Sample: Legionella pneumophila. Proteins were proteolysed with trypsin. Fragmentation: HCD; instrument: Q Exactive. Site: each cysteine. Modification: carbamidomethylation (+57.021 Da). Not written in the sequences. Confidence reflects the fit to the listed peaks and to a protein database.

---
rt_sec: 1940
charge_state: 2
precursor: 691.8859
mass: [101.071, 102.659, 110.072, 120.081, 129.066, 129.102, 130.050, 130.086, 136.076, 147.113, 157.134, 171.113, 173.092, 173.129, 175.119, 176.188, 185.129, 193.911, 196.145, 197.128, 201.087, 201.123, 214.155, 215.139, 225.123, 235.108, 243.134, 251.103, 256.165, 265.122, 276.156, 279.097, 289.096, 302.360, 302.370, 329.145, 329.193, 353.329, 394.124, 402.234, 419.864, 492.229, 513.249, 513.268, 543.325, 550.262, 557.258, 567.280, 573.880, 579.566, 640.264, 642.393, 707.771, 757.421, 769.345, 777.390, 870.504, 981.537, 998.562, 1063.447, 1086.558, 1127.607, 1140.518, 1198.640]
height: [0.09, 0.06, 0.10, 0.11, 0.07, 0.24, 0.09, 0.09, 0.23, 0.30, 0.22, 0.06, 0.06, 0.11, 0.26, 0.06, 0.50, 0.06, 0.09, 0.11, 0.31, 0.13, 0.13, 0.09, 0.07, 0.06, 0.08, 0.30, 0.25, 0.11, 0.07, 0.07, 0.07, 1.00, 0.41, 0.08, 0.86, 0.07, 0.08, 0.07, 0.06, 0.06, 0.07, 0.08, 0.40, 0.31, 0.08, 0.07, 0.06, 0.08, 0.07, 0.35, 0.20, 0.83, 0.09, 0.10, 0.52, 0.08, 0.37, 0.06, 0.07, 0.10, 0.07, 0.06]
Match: LAAEQIDVTLPGR [99%]
Modified residues: none
Formula: C60H103N17O20
Precursor error: +0.5 ppm
Explained intensity: 51%
Cleavages seen: 9 of 12
Protein match: Phenylalanine--tRNA ligase alpha subunit (pheS, Q5ZS08)
Explained peaks: [(329.193, "y3"), (757.421, "y7"), (870.504, "y8"), (185.129, "b2"), (543.325, "y5"), (998.562, "y9"), (642.393, "y6"), (201.087, "AE internal"), (175.119, "y1"), (256.165, "b3"), (157.134, "a2"), (201.123, "VT internal"), (197.128, "TL-H2O internal"), (173.129, "VT-CO internal"), (1127.607, "y10"), (101.071, "immonium Q"), (215.139, "TL internal"), (513.268, "b5"), (981.537, "y9-NH3"), (329.145, "AEQ internal"), (173.092, "AE-CO internal"), (1198.640, "y11")]